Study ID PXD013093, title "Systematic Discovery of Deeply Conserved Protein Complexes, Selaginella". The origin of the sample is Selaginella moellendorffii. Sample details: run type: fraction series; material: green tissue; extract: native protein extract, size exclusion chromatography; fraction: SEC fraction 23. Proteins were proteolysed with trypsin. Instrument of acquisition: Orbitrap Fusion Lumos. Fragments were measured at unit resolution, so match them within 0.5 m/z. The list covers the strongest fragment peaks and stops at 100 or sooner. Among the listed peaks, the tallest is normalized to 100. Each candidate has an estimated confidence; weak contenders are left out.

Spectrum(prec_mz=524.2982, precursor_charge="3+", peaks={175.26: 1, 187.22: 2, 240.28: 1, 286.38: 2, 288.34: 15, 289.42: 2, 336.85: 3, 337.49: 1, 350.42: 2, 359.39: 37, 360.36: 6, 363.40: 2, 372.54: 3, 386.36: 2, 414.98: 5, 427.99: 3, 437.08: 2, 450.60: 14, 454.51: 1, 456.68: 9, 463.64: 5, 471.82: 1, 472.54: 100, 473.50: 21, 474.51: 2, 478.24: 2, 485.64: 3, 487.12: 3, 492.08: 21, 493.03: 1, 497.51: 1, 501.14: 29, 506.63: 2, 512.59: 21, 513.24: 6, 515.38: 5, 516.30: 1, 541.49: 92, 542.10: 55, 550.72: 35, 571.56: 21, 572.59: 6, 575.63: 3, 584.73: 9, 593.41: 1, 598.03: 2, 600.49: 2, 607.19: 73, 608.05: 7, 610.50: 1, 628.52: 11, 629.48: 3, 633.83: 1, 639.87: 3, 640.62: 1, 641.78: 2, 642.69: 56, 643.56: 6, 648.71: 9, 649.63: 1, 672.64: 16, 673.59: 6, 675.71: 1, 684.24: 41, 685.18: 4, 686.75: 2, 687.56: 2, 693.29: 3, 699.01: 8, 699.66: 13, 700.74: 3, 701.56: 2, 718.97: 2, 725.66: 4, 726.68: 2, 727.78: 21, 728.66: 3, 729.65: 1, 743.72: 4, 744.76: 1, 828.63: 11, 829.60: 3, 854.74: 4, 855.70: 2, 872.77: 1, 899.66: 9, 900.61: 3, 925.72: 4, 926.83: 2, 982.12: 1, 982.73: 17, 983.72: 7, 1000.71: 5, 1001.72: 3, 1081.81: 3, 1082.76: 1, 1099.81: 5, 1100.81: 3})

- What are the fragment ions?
  y2 = 288.34, y3 = 359.39, y4 = 472.54, y5 = 571.56, y5(2+) = 286.38, y6 = 672.64, y7 = 743.72, y7(2+) = 372.54, y8(2+) = 437.08, y13(2+) = 693.29, b2 = 187.22, b4 = 386.36, b5 = 515.38, b6 = 628.52, b7(2+) = 350.42, b8 = 828.63, b8(2+) = 414.98, b9 = 899.66, b9(2+) = 450.60, b10 = 1000.71, b10(2+) = 501.14, b11 = 1099.81, b11(2+) = 550.72, b12(2+) = 607.19, b13(2+) = 642.69, b14(2+) = 699.01, y7-H2O = 725.66, y8-H2O = 854.74, y9-H2O = 925.72, y11-H2O(2+) = 584.73, y12-H2O(2+) = 648.71, y13-H2O(2+) = 684.24, y14-H2O(2+) = 727.78, b10-H2O = 982.73, b10-H2O(2+) = 492.08, b11-H2O(2+) = 541.49, b12-H2O(2+) = 598.03, y3 isotope = 360.36, y4 isotope = 473.50, b5 isotope = 516.30, y5 isotope = 572.59, b6 isotope = 629.48, y6 isotope = 673.59, y7-H2O isotope = 726.68, y7 isotope = 744.76, b8 isotope = 829.60, b9 isotope = 900.61, y9-H2O isotope = 926.83, b10-H2O isotope = 983.72, b10 isotope = 1001.72, b11 isotope = 1100.81

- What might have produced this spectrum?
    VSAQEIAEATVLALR - firm, 99%

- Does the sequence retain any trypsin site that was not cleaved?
  No site was missed.

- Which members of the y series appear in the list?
  y2, y3, y4, y5, y6, y7, y8 and y13.

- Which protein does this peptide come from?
  Fructose-bisphosphate aldolase (SELMODRAFT_267384, D8RHM0), residues 238 to 252.

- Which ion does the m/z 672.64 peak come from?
  m/z 672.64 represents y6, namely the last 6 residues (TVLALR), charge 1+.